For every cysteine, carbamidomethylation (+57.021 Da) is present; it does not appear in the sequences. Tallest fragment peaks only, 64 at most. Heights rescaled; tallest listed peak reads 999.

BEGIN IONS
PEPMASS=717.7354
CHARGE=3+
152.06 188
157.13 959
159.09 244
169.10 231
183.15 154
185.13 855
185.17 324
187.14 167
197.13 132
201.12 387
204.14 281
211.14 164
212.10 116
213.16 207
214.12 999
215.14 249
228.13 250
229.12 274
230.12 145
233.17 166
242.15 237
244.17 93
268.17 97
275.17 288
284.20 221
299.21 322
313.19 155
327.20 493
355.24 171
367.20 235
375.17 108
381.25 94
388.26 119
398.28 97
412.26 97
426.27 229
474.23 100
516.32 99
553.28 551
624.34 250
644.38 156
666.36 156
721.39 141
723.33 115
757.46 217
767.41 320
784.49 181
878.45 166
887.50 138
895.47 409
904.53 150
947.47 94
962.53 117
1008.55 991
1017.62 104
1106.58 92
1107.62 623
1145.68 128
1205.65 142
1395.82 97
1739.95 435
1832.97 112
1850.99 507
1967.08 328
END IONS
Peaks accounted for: y2 +GK (204.14); y3 +A (275.17); y4 +L (388.26); y5 +Q (516.32); y6 +Q (644.38); y7 +L (757.46); y8 +F (904.53); y9 +L (1017.62); y10 +Q (1145.68); y12 +HL (1395.82); y15 +TQD (1739.95); y17 +VQ (1967.08); b2 +AL (185.13); b3 +V (284.20); b4 +Q (412.26); b11^2 (624.34); y8-NH3 (887.50); y16-NH3 (1850.99); a2 (157.13); internal LAG (242.15); internal QLA (313.19); internal LQL (355.24)
Best candidate: ALVQTQDHLQLFLQQLAGK (very high)
Modified residues: none; Calculated monoisotopic mass: 2150.1848 Da; Matched intensity: 36%; Protein match: ER membrane protein complex subunit 1 (Emc1, Q8C7X2); Residues: 422-440; Observed mass: 2150.184 Da; Order not shown by the fragments: A1-L2, T5-D7, H8-L9, G18-K19

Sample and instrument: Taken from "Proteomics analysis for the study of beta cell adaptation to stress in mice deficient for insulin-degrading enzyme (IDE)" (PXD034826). The sample under study is from Mus musculus. Conditions of this sample: strain: NOD; material: pancreatic islets. The proteins underwent trypsin digestion. Spectrometer: timsTOF. These are deconvoluted peaks, so an ion of higher charge, the precursor included, can appear at its 1+ m/z.